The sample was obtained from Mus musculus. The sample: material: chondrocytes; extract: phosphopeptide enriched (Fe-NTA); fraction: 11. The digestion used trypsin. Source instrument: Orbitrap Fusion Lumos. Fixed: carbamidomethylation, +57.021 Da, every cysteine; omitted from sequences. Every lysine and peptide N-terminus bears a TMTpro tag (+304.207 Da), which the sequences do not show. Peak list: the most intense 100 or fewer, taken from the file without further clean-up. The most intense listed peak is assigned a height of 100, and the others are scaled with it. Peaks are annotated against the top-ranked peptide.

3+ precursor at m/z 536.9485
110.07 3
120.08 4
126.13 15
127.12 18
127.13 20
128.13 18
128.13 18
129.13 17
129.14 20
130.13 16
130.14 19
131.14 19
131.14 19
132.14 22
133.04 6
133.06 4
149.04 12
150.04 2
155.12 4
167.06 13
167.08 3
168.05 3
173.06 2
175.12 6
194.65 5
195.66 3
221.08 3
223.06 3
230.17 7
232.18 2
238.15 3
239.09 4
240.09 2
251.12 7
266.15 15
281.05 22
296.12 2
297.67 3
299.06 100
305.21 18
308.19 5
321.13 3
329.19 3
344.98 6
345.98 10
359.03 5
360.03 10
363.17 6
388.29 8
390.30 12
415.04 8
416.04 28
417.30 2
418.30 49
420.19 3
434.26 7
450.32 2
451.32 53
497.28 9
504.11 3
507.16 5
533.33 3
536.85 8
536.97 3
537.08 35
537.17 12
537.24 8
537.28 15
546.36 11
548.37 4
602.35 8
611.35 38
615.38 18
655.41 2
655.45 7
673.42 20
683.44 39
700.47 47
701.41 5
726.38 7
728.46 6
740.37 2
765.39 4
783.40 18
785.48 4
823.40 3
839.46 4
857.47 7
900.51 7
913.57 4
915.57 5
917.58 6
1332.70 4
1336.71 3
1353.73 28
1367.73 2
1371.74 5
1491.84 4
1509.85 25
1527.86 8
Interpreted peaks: 451.32 (y1), 611.35 (y2), 726.38 (y3), 783.40 (y4), 418.30 (b1), 546.36 (b2), 297.67 (y2-NH3²⁺), 765.39 (y4-H2O), 615.38 (b3-H3PO4), 728.46 (b4-H3PO4), 785.48 (b5-H3PO4), 900.51 (b6-H3PO4), 390.30 (a1), 133.04 (imm. C(cam)), 305.21 (tag ion), 126.13 (reporter), 127.12 (reporter), 127.13 (reporter), 128.13 (reporter), 128.13 (reporter), 129.13 (reporter), 129.14 (reporter), 130.13 (reporter), 130.14 (reporter), 131.14 (reporter), 131.14 (reporter), 132.14 (reporter)
Likeliest peptide: IQS(ph)LGDCK (confidence 99%)
Molecular formula: C53[13C]14H116N13[15N]4O23PS
Calculated mass: 1607.8239 Da
Precursor mass error: -0.2 ppm
Intensity explained: 41%
Bonds covered: 6 of 7
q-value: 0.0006
Protein's organism: Mus musculus
Neutral mass: 1607.824 Da
Residues whose order the peaks leave open: S3-L4